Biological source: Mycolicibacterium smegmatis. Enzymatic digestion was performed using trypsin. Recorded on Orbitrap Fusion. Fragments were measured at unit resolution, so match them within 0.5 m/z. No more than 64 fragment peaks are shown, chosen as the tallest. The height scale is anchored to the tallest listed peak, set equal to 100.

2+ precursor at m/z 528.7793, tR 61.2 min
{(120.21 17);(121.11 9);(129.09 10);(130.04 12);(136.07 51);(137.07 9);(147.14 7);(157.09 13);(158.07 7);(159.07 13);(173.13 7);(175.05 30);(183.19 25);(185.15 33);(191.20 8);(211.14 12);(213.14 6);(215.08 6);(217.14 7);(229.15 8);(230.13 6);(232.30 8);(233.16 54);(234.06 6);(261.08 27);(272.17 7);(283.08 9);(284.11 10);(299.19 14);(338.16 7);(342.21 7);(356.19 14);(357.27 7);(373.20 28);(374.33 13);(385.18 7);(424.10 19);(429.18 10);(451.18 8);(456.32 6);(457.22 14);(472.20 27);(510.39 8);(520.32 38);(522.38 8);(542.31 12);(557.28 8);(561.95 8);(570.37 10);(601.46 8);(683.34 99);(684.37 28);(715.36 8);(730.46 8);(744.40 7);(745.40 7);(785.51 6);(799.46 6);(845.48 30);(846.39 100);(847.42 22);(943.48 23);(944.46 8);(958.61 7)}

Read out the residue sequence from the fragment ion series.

Given a precursor m/z of 528.7793 and a charge of 2+, the neutral mass equals 1055.544 Da.

y fragments, read from the C-terminus, starting with one water and one proton (19.018):
y1 175.05: +156.03 = R
y3 373.20: +198.15 = a gap that fits P + T, or V + V (order open)
y4 520.32: +147.12 = F
y5 683.34: +163.02 = Y
y6 846.39: +163.05 = Y
y7 943.48: +97.09 = P
Between the last y ion and the whole peptide (MH+): 113.07 = L/I

These singly charged ions give only part of the sequence: LPYYF<gap 198.15>R. Each L may be isoleucine.

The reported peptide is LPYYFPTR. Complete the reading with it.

198.15 Da is PT, whose residues add up to 198.100.
Calculated mass 1055.544 Da; observed 1055.544 Da.

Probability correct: 0.99
Peaks accounted for:
F immonium: 120.21
Y immonium: 136.07
y(1)-18: 157.09
y(1): 175.05
a(2): 183.19
b(2): 211.14
y(5)^2: 342.21
b(3)-18 or y(3)-17: 356.19
y(3): 373.20
y(7)^2: 472.20
y(4): 520.32
y(5): 683.34
y(6): 846.39
y(6) iso1: 847.42
y(7): 943.48
y(7) iso1: 944.46